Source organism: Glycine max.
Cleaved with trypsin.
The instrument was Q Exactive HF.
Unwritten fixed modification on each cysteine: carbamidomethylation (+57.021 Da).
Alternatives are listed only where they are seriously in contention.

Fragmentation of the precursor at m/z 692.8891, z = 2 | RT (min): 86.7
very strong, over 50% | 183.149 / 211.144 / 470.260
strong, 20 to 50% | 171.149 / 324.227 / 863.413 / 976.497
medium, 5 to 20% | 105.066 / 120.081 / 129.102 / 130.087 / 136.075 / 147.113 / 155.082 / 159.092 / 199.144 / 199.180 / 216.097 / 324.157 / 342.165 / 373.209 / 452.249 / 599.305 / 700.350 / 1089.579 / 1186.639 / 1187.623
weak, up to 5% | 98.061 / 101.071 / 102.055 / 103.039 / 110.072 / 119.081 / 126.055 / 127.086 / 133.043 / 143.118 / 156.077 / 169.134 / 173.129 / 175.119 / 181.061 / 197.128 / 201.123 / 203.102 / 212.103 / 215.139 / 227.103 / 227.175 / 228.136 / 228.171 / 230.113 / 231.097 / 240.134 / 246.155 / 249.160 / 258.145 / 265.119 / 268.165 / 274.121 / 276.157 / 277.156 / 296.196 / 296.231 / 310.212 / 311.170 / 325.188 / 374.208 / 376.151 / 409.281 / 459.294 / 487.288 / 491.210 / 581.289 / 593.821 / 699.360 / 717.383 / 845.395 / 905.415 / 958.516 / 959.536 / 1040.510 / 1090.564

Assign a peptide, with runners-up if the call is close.
VVPLIYTEPPEK (high, 99%)

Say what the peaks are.
m/z 147.113: y_1 +K
m/z 276.157: y_2 +E
m/z 373.209: y_3 +P
m/z 470.260: y_4 +P
m/z 599.305: y_5 +E
m/z 700.350: y_6 +T
m/z 863.413: y_7 +Y
m/z 976.497: y_8 +I
m/z 1089.579: y_9 +L
m/z 1186.639: y_10 +P
m/z 593.821: y_10 2+
m/z 199.144: b_2 +VV
m/z 296.196: b_3 +P
m/z 409.281: b_4 +L
m/z 129.102: y_1-H2O
m/z 130.087: y_1-NH3
m/z 258.145: y_2-H2O
m/z 452.249: y_4-H2O
m/z 581.289: y_5-H2O
m/z 342.165: y_6-NH3 2+
m/z 171.149: a_2
m/z 169.134: int(VP-CO)
m/z 183.149: int(PL-CO)
m/z 197.128: int(VP)
m/z 199.180: int(LI-CO)
m/z 203.102: int(TE-CO)
m/z 211.144: int(PL)
m/z 227.103: int(EP)
m/z 227.175: int(LI)
m/z 231.097: int(TE)
m/z 249.160: int(IY-CO)
m/z 265.119: int(YT)
m/z 277.156: int(IY)
m/z 310.212: int(VPL)
m/z 324.157: int(EPP)
m/z 324.227: int(PLI)
m/z 487.288: int(PLIY)
m/z 491.210: int(YTEP)
m/z 717.383: int(PLIYTE)
m/z 102.055: imm(E)
m/z 136.075: imm(Y)

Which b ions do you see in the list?
b2, b3 and b4.

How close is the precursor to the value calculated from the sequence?
That is an error of -1.0 ppm, since the calculated m/z is 692.8898.

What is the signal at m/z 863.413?
At m/z 863.413 the ion is y_7, which denotes the last 7 residues (YTEPPEK), charge 1+.